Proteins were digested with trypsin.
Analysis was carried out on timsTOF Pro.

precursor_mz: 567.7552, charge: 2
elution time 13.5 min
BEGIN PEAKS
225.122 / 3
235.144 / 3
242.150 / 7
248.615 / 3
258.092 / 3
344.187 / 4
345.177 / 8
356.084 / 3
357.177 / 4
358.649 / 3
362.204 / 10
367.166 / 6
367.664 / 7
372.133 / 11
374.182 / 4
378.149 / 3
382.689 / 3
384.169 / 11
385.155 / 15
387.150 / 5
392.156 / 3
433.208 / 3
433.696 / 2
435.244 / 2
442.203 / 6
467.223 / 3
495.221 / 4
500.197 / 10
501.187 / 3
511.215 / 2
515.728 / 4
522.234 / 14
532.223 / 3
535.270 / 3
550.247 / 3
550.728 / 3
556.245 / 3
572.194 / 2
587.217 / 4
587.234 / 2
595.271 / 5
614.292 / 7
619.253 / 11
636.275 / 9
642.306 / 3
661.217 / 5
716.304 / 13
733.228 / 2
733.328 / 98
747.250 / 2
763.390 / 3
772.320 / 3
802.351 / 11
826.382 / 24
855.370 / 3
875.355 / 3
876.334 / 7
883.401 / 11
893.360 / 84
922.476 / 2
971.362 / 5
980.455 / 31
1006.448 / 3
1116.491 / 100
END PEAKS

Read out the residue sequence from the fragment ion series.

Converting the precursor at m/z 567.7552 (2+) to neutral mass gives 1133.496 Da.

y series (read from the C-terminus; start 19.018, water plus a proton):
y? 362.204: +343.186 = a gap (residues unknown)
y? 522.234: +160.030 = C(+57.02)
y? 636.275: +114.041 = N
y? 733.328: +97.053 = P
y? 893.360: +160.032 = C(+57.02)
y? 1006.448: +113.088 = L/I
Subtract the last y ion from the whole peptide (MH+): 128.06 = Q

These singly charged ions give only part of the sequence: QLC(+57.02)PNC(+57.02)<gap 343.186>. L = Leu or Ile.

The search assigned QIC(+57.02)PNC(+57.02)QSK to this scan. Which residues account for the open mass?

The gap of 343.186 is QSK, calculated 343.186.
Whole peptide: calculated 1133.496 Da, measured 1133.496.

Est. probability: 0.99
Fragment annotation: 362.20 (y3 +QSK), 522.23 (y4 +C(+57.02)), 636.28 (y5 +N), 733.33 (y6 +P), 367.17 (y6^2), 893.36 (y7 +C(+57.02)), 1006.45 (y8 +I), 242.15 (b2 +QI), 344.19 (y3-H2O), 345.18 (y3-NH3), 619.25 (y5-NH3), 716.30 (y6-NH3), 358.65 (y6-NH3^2), 875.36 (y7-H2O), 876.33 (y7-NH3), 225.12 (b2-NH3), 384.17 (b3-H2O), 385.16 (b3-NH3), 595.27 (b5-H2O), 971.36 (b8-NH3), 374.18 (a3), 258.09 (internal C(+57.02)P), 372.13 (internal C(+57.02)PN)